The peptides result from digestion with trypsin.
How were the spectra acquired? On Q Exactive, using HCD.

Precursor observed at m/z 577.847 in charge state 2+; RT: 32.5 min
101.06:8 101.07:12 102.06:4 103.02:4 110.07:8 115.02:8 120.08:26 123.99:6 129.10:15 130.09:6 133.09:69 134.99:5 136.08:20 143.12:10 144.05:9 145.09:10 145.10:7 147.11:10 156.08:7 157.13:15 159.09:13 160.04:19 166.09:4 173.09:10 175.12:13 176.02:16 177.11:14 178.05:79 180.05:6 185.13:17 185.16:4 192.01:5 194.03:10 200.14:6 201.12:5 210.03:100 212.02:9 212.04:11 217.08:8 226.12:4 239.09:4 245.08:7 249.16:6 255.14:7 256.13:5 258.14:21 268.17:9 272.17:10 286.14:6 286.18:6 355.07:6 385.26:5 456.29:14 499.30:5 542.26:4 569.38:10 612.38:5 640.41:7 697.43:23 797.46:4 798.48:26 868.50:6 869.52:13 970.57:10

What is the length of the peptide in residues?
The peptide has 12 residues.

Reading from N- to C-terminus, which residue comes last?
Arginine, R.

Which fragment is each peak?
ion	m/z
y1 +R	175.12
y2 +P	272.17
y3 +L	385.26
y4 +A	456.29
y5 +I	569.38
y6 +A	640.41
y7 +G	697.43
y8 +T	798.48
y9 +A	869.52
y10 +T	970.57
b2 +LA	185.13
b3 +T	286.18
y2-NH3	255.14
b3-H2O	268.17
a2	157.13

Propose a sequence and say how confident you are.
- LATATGAIALPR (99%)